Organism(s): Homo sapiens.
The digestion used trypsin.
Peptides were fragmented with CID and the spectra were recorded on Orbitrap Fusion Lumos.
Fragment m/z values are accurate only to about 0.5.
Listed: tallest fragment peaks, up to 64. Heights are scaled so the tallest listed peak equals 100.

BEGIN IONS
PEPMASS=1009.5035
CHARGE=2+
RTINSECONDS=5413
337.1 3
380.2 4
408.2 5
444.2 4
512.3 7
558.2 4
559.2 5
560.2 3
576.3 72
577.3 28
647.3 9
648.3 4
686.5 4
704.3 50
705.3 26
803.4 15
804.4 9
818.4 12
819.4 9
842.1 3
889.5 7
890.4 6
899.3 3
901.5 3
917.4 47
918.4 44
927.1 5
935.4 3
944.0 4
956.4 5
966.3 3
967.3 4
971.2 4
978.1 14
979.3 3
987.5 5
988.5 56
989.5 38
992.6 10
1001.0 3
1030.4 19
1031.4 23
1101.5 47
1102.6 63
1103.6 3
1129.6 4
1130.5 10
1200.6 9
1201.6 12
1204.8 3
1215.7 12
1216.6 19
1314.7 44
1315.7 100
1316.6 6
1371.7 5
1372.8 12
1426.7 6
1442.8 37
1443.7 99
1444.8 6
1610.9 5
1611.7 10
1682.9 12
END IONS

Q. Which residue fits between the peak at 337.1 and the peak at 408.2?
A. The separation is 71.1, consistent with alanine (A) at residue mass 71.0.

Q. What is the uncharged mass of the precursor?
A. 2016.992 Da, from (m/z − 1.00728) × 2.

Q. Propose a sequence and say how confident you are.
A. [+229.1629]-TNC[+57.0215]NVAVINVGAPAAGM[+15.9949]N
ID confidence: 0.99

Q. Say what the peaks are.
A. y3 (337.1), y4 (408.2), y6 (576.3), y7 (647.3), y8 (704.3), y9 (803.4), y10 (917.4), y11 (1030.4), y12 (1129.6), y13 (1200.6), b5 (818.4), b6 (889.5), b7 (988.5), b8 (1101.5), b9 (1215.7), b10 (1314.7), b11 (1371.7), b12 (1442.8), b14 (1610.9), y6-18 (558.2), y6-17 (559.2), y10-18 (899.3), y7 isotope (648.3), y8 isotope (705.3), y9 isotope (804.4), b7 isotope (989.5)